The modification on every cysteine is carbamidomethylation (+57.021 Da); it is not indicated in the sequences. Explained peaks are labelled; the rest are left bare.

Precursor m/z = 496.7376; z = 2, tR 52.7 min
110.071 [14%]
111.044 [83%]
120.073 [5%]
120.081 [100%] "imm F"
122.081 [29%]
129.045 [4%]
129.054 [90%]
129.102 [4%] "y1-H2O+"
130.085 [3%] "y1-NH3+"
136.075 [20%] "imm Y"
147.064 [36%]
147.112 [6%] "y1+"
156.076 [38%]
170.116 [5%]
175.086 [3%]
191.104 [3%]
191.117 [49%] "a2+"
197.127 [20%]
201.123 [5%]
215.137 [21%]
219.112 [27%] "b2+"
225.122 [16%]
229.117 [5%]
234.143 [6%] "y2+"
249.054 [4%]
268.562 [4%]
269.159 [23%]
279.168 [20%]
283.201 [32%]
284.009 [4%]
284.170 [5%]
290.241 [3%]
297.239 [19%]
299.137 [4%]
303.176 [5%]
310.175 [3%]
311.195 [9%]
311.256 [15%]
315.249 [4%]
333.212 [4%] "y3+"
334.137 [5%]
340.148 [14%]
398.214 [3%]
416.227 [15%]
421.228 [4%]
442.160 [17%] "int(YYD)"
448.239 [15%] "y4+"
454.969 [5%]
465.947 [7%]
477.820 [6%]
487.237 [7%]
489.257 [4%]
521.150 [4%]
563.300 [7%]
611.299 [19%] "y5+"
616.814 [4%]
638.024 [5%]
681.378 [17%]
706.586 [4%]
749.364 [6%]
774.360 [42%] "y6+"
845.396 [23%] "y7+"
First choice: FAYYDVSK
Match probability: 0.99
Modified residues: none
Monoisotopic mass: 991.4651 Da
Error: -4.5 ppm
Taxon: Homo sapiens
Observed mass: 991.461 Da

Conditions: Sample source (organism): Homo sapiens. Note that fragmentation was by HCD.